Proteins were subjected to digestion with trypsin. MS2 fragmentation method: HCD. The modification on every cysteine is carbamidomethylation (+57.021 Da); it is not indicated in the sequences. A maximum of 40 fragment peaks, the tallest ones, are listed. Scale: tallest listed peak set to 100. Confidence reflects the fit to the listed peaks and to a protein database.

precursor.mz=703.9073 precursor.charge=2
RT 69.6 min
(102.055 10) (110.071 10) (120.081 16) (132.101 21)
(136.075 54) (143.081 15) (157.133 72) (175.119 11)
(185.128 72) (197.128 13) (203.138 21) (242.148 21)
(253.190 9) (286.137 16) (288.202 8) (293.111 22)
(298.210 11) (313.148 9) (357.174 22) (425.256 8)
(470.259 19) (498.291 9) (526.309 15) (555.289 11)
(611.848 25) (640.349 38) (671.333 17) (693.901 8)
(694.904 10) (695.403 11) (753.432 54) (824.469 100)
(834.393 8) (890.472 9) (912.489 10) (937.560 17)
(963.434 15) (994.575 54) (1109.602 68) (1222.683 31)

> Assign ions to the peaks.
175.119 [y1], 288.202 [y2], 425.256 [y3], 526.309 [y4], 640.349 [y5], 753.432 [y6], 824.469 [y7], 937.560 [y8], 994.575 [y9], 1109.602 [y10], 1222.683 [y11], 611.848 [y11++], 185.128 [b2], 298.210 [b3], 470.259 [b5], 157.133 [a2], 694.904 [parent-H2O++], 242.148 [GLA internal], 286.137 [LDG internal], 357.174 [DGLA internal], 110.071 [imm(H)], 695.403 [parent-H2O++ iso1]

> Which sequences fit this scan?
ALLDGLALNTHLR (99%)

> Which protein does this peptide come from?
Capping protein, Arp2/3 and myosin-I linker protein 2 (CARMIL2, Q6F5E8), residues 481 to 493.

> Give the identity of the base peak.
Identity of m/z 824.469: y7 - the last 7 residues (ALNTHLR), charge 1+.

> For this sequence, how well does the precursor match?
Against the calculated m/z of 703.9094, the error is -2.9 ppm.